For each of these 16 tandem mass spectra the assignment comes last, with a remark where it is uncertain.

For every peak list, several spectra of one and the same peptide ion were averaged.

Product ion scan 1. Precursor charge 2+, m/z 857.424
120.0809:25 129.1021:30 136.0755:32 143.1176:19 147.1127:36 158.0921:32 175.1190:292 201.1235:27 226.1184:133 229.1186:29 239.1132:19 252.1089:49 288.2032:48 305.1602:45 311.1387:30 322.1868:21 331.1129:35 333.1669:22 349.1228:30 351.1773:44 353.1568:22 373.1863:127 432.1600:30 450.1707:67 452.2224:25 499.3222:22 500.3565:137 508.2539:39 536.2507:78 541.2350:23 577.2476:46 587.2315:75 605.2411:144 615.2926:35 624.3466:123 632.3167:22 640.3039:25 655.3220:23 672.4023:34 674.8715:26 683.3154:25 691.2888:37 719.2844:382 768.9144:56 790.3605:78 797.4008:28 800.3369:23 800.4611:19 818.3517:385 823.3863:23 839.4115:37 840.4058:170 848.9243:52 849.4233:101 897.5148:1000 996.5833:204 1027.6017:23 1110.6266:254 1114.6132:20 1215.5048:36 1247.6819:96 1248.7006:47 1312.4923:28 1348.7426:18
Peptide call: (+45.99)-MSTTHNVPQGDLVLR - almost certain
Modified residues: methylthio (MMTS) blocking on the N-terminus; From protein: Acyl-CoA thioester hydrolase YciA (yciA, P0A8Z0); Residues the ladder does not order: S2-T3, G10-D11, L12-V13
What each peak is: y1 = 175.1190, y2 = 288.2032, y4 = 500.3565, y6 = 672.4023, y7 = 800.4611, y8 = 897.5148, y9 = 996.5833, y10 = 1110.6266, y11 = 1247.6819, y11^2 = 624.3466, y12 = 1348.7426, y12^2 = 674.8715, y14^2 = 768.9144, y1-NH3 = 158.0921, b10-H2O^2 = 541.2350, internal-DL-CO = 201.1235, internal-PQ = 226.1184, internal-DL = 229.1186, internal-TH = 239.1132, internal-HN = 252.1089, internal-HNV = 351.1773, internal-THN = 353.1568, internal-THNV = 452.2224, y11 isotope = 1248.7006

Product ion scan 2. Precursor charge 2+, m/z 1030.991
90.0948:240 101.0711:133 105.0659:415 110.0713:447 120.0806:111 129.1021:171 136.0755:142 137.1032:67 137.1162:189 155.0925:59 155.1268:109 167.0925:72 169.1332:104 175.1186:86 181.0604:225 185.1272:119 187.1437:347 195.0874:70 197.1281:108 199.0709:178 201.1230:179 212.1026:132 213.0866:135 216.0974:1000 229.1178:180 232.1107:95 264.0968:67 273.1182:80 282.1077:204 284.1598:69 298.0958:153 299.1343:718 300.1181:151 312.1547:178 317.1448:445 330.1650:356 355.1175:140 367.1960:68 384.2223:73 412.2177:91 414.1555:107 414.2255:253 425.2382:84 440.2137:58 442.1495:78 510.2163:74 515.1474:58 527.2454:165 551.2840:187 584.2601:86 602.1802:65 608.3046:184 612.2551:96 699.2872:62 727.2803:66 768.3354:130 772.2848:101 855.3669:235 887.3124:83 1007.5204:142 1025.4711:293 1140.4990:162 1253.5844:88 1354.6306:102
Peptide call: SQTIDLTLD(+57.02)GLSC(+57.02)GH(+57.02)CVK - less likely or SQTID(+57.02)LTLDGLSC(+57.02)GH(+57.02)CVK - less likely
What each peak is (top candidate): b2 = 216.0974, b3 = 317.1448, y1-H2O = 129.1021, b2-NH3 = 199.0709, b3-H2O = 299.1343, b3-NH3 = 300.1181, b4-H2O = 412.2177, b5-H2O = 527.2454, internal-TID-H2O = 312.1547, internal-TID = 330.1650, internal-GH(+57.02)C = 355.1175, internal-C(+57.02)GH(+57.02)C = 515.1474, immonium Q = 101.0711, immonium H = 110.0713

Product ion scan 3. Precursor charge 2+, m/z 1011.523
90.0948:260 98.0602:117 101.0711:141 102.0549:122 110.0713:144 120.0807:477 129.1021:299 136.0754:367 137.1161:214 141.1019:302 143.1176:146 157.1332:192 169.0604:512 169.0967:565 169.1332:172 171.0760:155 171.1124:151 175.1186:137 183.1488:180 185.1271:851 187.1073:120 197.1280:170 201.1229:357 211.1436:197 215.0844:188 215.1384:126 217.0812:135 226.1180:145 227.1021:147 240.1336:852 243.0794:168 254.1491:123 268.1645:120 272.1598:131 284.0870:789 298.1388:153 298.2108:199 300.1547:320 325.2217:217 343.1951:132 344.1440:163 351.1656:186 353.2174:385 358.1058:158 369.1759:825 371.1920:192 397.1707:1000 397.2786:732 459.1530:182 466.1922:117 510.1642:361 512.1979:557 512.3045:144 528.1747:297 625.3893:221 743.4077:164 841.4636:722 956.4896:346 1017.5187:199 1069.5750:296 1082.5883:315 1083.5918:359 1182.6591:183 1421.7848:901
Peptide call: ANDIDVPAALIDSEIDVLR(-17.03) - about even
What each peak is: y2-NH3 = 254.1491, y3-NH3 = 353.2174, b2-NH3 = 169.0604, b3-NH3 = 284.0870, b4-NH3 = 397.1707, b5-NH3 = 512.1979, immonium E = 102.0549

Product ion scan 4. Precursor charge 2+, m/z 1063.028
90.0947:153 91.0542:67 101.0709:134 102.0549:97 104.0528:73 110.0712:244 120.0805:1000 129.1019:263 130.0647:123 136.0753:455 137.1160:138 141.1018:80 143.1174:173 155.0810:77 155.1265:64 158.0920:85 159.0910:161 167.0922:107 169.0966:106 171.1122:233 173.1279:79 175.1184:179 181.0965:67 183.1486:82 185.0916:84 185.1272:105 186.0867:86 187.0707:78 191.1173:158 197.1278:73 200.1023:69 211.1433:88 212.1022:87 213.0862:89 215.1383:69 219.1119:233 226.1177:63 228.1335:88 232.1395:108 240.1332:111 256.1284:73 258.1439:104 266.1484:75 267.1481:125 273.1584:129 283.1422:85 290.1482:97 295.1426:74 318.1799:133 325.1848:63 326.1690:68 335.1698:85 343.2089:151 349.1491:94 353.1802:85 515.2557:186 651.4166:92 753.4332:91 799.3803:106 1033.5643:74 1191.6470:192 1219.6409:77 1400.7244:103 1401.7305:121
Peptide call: VAFFYSSPTVTDQNQWVK(+8.01) - about even
What each peak is: y1 = 155.1265, b2 = 171.1122, b3 = 318.1799, y1-H2O = 137.1160, a2 = 143.1174, immonium Q = 101.0709, immonium F = 120.0805, immonium Y = 136.0753, immonium W = 159.0910

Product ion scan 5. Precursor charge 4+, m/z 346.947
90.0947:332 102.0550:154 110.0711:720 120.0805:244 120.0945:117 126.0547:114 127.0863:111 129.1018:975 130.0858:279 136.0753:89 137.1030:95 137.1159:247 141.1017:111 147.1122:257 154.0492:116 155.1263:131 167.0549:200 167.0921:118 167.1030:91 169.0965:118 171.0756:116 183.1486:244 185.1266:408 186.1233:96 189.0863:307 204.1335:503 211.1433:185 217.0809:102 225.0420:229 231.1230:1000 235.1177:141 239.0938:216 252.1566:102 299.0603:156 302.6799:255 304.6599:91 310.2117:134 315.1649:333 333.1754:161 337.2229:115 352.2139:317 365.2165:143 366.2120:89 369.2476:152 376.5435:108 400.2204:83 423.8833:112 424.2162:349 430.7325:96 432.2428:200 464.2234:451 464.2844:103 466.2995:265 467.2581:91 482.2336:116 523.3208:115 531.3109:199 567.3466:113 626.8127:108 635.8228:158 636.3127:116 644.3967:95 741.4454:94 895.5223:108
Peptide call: SEK(+8.01)HPGPLVVEGK - almost certain
Modified residues: a heavy SILAC label on K3; From protein: Sulfite reductase [NADPH] hemoprotein beta-component (cysI, P17846); Residues the ladder does not order: S1-E2, K3-H4, P5-G6
What each peak is: y1 = 147.1122, y2 = 204.1335, y3 = 333.1754, y3^2 = 167.0921, y4 = 432.2428, y5 = 531.3109, y6 = 644.3967, y7 = 741.4454, y9 = 895.5223, b2 = 217.0809, y1-H2O = 129.1018, y1-NH3 = 130.0858, y2-H2O = 186.1233, y3-H2O = 315.1649, a2 = 189.0863, internal-PLV = 310.2117, internal-PGPL = 365.2165, internal-PGPLV = 464.2844, immonium E = 102.0550, immonium H = 110.0711

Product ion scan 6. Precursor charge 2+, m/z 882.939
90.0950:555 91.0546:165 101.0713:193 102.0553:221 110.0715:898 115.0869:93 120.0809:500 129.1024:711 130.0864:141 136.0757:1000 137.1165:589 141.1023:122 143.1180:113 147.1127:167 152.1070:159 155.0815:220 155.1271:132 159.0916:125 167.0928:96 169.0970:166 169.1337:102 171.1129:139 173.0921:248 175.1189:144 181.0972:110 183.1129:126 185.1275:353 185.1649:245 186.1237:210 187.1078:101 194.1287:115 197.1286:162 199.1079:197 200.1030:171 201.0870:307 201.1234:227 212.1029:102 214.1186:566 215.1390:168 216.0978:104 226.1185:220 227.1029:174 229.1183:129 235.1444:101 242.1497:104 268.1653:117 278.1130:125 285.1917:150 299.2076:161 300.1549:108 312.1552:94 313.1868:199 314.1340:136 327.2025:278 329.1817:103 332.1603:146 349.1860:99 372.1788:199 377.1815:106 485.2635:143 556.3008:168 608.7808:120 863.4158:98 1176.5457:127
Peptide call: GGVIVYPTDSGYALGC(+57.02)K(+8.01) - almost certain
Modified residues: carbamidomethylation on C16 and a heavy SILAC label on K17; From protein: Uncharacterized protein YciO (yciO, P0AFR4); Residues the ladder does not order: G1-V3, V5-Y6, P7-D9, S10-Y12, G15-C16
What each peak is: y1 = 155.1271, y3 = 372.1788, y4 = 485.2635, y5 = 556.3008, y8 = 863.4158, y11 = 1176.5457, b3 = 214.1186, b4 = 327.2025, y1-H2O = 137.1165, a3 = 186.1237, a4 = 299.2076, internal-ALG = 242.1497, internal-PTD = 314.1340, immonium Y = 136.0757

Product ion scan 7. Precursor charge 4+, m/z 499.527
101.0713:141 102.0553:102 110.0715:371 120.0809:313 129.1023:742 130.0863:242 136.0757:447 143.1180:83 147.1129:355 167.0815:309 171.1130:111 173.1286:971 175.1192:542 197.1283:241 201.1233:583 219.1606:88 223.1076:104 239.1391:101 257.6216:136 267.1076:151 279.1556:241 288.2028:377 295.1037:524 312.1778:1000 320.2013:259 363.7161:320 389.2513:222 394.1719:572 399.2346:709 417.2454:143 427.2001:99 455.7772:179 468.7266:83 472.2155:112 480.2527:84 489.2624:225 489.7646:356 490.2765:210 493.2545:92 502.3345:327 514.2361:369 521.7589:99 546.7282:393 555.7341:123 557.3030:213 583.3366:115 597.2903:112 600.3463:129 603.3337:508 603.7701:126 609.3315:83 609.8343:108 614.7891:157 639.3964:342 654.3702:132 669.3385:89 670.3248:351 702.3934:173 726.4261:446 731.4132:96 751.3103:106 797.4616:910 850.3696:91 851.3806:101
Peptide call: KLFYKSGACSLASHITLR - highly likely
Modified residues: none; Residues the ladder does not order: K1-F3, Y4-S10, I15-T16
What each peak is: y1 = 175.1192, y2 = 288.2028, y4 = 502.3345, y5 = 639.3964, y5^2 = 320.2013, y6 = 726.4261, y6^2 = 363.7161, y7 = 797.4616, y7^2 = 399.2346, y8^2 = 455.7772, b3 = 389.2513, immonium H = 110.0715, immonium F = 120.0809, immonium Y = 136.0757

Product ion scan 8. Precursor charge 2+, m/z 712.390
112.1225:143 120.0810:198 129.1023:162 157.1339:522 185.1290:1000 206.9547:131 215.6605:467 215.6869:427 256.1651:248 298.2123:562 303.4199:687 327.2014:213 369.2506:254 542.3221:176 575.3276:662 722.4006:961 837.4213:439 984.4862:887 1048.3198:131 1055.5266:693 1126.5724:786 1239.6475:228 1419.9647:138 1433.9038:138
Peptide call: ALLAAFDFPFRK(+27.99) - almost certain
Modified residues: formylation on K12; From protein: Large ribosomal subunit protein uL5 (rplE, P62399); Residues the ladder does not order: A1-L2, P9-K12
What each peak is: y4 = 575.3276, y5 = 722.4006, y6 = 837.4213, y7 = 984.4862, y8 = 1055.5266, y9 = 1126.5724, y10 = 1239.6475, b2 = 185.1290, b3 = 298.2123, b4 = 369.2506, a2 = 157.1339, internal-LAA = 256.1651, immonium F = 120.0810

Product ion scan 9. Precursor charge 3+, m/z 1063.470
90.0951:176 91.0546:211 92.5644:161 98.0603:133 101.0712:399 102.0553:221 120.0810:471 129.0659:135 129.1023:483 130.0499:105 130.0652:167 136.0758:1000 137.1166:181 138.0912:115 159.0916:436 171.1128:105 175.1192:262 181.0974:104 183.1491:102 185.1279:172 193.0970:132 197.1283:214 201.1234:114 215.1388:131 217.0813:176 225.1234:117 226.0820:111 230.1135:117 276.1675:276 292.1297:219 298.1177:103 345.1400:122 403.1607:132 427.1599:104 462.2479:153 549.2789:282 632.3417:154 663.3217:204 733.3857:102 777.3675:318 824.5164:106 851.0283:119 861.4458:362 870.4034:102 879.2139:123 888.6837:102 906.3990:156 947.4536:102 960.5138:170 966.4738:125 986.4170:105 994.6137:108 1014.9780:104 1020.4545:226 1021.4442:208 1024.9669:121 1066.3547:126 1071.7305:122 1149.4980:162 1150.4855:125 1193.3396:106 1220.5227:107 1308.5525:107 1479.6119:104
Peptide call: DQLTGYGQWEYQIQGNSAENENNSWTR - highly likely
Modified residues: none; From protein: Outer membrane porin C (ompC, P06996); Residues the ladder does not order: D1-S17
What each peak is: y1 = 175.1192, y2 = 276.1675, y3 = 462.2479, y4 = 549.2789, y5 = 663.3217, y6 = 777.3675, y7 = 906.3990, y8 = 1020.4545, y9 = 1149.4980, y10 = 1220.5227, b2-H2O = 226.0820, immonium Q = 101.0712, immonium E = 102.0553, immonium Y = 136.0758, immonium W = 159.0916, y8 isotope = 1021.4442, y9 isotope = 1150.4855

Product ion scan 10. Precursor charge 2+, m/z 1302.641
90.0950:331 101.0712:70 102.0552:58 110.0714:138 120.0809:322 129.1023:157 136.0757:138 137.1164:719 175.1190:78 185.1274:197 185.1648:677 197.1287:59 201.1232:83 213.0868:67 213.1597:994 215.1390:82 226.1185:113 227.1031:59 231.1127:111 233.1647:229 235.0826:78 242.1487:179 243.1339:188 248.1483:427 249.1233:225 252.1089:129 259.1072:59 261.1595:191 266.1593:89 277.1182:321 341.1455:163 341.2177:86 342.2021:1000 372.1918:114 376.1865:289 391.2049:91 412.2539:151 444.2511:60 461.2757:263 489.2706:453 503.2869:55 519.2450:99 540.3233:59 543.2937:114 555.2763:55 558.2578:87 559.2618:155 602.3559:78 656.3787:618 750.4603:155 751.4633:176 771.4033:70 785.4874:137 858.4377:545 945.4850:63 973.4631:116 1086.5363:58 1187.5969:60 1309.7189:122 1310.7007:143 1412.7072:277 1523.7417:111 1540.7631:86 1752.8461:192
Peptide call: IVEFIEK(+0.98)PDQ(+0.98)PQ(+0.98)TLDSDIMAVGR - about even
What each peak is: y1 = 175.1190, b2 = 213.1597, b3 = 342.2021, b4 = 489.2706, b5 = 602.3559, a2 = 185.1648, a4 = 461.2757, internal-VEF = 376.1865, internal-EFIE = 519.2450, immonium E = 102.0552, immonium F = 120.0809

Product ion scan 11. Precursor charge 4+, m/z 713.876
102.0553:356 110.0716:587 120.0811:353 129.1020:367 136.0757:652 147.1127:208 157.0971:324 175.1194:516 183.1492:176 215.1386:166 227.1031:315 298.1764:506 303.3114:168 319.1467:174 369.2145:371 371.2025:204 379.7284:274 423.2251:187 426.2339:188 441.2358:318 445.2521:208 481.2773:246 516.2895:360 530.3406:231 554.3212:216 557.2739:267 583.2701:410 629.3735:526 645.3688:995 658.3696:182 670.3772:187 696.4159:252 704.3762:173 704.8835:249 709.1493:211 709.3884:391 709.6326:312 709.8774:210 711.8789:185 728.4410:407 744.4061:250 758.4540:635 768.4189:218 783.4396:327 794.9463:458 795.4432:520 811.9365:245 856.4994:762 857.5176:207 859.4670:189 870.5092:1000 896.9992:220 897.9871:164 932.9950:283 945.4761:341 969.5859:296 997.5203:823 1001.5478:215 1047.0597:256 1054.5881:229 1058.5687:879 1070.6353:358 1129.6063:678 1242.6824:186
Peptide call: HYGAAHVTNVDVPGLVVELANHLSPSR - about even
What each peak is: y1 = 175.1194, y8^2 = 441.2358, y15^2 = 794.9463, b6^2 = 319.1467, b11^2 = 583.2701, immonium E = 102.0553, immonium H = 110.0716, immonium Y = 136.0757, y15^2 isotope = 795.4432

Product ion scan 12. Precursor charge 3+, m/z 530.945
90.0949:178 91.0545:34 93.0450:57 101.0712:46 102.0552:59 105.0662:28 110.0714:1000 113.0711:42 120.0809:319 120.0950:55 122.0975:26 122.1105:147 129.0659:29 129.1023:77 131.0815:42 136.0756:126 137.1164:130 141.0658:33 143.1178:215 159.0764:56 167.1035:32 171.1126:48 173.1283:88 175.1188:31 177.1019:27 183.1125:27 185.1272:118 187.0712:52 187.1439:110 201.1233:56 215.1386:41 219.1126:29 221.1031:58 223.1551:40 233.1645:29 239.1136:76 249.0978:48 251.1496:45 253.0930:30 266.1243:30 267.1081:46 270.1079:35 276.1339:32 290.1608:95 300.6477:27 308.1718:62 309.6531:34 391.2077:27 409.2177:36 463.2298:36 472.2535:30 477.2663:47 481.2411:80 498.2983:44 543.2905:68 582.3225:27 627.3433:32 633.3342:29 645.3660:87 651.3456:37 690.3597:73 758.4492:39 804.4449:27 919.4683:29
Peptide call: ASLGETIDIVDHQGK(+8.01) - highly likely
Modified residues: a heavy SILAC label on K15; From protein: Ribosomal RNA large subunit methyltransferase I (rlmI, P75876); Residues the ladder does not order: A1-S2, L3-I7, I9-D11, H12-K15
What each peak is: y4 = 477.2663, y7 = 804.4449, y8 = 919.4683, b2 = 159.0764, y1-H2O = 137.1164, b2-H2O = 141.0658, a2 = 131.0815, immonium Q = 101.0712, immonium E = 102.0552, immonium H = 110.0714

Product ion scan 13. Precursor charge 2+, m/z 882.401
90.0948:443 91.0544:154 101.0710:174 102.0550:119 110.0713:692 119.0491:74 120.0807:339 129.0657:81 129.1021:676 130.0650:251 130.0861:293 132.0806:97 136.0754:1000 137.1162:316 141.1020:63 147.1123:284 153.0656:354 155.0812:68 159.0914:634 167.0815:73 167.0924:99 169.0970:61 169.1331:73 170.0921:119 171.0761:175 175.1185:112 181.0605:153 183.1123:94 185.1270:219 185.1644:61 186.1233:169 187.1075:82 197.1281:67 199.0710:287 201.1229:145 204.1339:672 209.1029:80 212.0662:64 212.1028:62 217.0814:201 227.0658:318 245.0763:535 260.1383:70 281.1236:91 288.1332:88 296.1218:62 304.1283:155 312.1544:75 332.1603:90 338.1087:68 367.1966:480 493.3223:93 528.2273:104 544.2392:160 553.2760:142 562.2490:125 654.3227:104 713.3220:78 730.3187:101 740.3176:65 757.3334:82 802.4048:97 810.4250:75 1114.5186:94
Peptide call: EDLSM(+57.02)QTTFTWYGK - highly likely
Modified residues: carbamidomethylation on M5; From protein: Ferrienterobactin receptor (fepA, P05825); Residues the ladder does not order: E1-D2, L3-F9
What each peak is: y1 = 147.1123, y2 = 204.1339, y3 = 367.1966, y4 = 553.2760, y5 = 654.3227, b2 = 245.0763, y1-H2O = 129.1021, y1-NH3 = 130.0861, y2-H2O = 186.1233, y2-NH3 = 187.1075, y9-NH3 = 1114.5186, b2-H2O = 227.0658, a1 = 102.0550, a2 = 217.0814, internal-LS-H2O = 183.1123, internal-LS = 201.1229, internal-TW-CO = 260.1383, internal-TW = 288.1332, immonium Q = 101.0710, immonium F = 120.0807, immonium Y = 136.0754, immonium W = 159.0914

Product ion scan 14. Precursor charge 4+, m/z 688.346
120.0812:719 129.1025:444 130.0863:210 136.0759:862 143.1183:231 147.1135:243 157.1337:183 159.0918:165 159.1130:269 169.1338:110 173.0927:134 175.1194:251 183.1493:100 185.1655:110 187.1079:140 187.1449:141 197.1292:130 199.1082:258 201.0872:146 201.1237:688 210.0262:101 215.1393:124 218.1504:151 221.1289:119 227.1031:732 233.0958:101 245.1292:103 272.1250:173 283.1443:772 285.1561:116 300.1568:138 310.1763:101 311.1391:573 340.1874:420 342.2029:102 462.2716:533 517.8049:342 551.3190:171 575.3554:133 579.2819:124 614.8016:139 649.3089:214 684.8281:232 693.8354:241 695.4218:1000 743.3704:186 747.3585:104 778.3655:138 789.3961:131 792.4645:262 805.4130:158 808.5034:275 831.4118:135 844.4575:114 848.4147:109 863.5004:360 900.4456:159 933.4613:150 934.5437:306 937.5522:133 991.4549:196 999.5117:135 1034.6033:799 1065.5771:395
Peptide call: YREHLGLC(+57.02)QASAVVM(+15.99)TLDDLPFAK - highly likely
Modified residues: carbamidomethylation on C8 and oxidation on M15; Residues the ladder does not order: Y1-Q9, S11-A12, V14-L17, P21-F22
What each peak is: y1 = 147.1135, y2 = 218.1504, y4 = 462.2716, y5 = 575.3554, y7 = 805.4130, b9^2 = 579.2819, b10^2 = 614.8016, b12^2 = 693.8354, b13^2 = 743.3704, y1-H2O = 129.1025, y1-NH3 = 130.0863, y2-NH3 = 201.1237, b12-H2O^2 = 684.8281, immonium F = 120.0812, immonium Y = 136.0759

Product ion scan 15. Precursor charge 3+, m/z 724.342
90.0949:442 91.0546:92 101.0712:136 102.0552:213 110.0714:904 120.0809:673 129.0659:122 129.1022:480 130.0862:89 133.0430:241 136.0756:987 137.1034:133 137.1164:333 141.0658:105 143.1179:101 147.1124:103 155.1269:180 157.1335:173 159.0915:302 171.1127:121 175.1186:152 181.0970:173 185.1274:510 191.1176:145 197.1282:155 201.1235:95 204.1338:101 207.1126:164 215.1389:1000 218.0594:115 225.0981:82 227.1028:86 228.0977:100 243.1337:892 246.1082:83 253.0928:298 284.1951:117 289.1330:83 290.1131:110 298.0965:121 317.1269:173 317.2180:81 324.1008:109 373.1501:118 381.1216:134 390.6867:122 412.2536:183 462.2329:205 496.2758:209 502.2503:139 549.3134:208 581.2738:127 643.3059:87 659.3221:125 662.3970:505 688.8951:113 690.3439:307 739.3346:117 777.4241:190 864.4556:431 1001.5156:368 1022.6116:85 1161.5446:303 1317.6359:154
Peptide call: IEIAYC(+57.02)GVC(+57.02)HSDIH(+57.02)QVR(+57.02) - less likely or IEIAYC(+57.02)GVC(+57.02)H(+57.02)SDIHQVR(+57.02) - less likely or IEIAYC(+57.02)GVC(+57.02)HSD(+57.02)IHQVR(+57.02) - less likely
What each peak is (top candidate): b2 = 243.1337, y6-NH3 = 864.4556, a2 = 215.1389, internal-C(+57.02)GV = 317.1269, internal-YC(+57.02)G = 381.1216, immonium Q = 101.0712, immonium E = 102.0552, immonium H = 110.0714, immonium C(cam) = 133.0430, immonium Y = 136.0756

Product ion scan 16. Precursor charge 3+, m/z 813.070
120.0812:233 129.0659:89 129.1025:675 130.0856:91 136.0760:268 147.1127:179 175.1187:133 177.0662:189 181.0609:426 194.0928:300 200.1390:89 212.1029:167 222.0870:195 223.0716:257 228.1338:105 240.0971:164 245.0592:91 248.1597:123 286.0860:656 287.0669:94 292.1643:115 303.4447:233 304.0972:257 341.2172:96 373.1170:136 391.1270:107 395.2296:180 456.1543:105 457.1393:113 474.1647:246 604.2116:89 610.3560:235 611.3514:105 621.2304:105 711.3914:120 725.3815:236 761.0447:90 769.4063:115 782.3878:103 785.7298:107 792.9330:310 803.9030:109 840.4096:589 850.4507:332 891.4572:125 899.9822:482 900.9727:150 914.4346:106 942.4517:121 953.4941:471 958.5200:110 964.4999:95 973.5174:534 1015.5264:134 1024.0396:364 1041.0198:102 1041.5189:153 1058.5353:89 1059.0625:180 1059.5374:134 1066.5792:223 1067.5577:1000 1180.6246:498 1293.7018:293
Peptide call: (+42.01)-NM(+15.99)STFVDYKINLIDDSKFTK - almost certain
Modified residues: acetylation on the N-terminus and oxidation on M2; Residues the ladder does not order: Y8-K9, S16-K17
What each peak is: y1 = 147.1127, y2 = 248.1597, y3 = 395.2296, y5 = 610.3560, y6 = 725.3815, y7 = 840.4096, y8 = 953.4941, y9 = 1066.5792, y10 = 1180.6246, y11 = 1293.7018, y13^2 = 792.9330, y14^2 = 850.4507, y15^2 = 899.9822, y16^2 = 973.5174, y17^2 = 1024.0396, y18^2 = 1067.5577, y19^3 = 761.0447, b2 = 304.0972, b3 = 391.1270, b15^2 = 914.4346, y1-H2O = 129.1025, y1-NH3 = 130.0856, y16-H2O^2 = 964.4999, y17-NH3^2 = 1015.5264, b2-CH4SO = 240.0971, b2-H2O = 286.0860, b2-NH3 = 287.0669, b3-H2O = 373.1170, b4-H2O = 474.1647, b5-H2O = 621.2304, a1 = 129.0659, internal-IN-CO = 200.1390, internal-IN = 228.1338, internal-YK = 292.1643, internal-INL = 341.2172, immonium F = 120.0812, immonium Y = 136.0760, y5 isotope = 611.3514

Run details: The analysed material came from Escherichia coli. These are HCD spectra.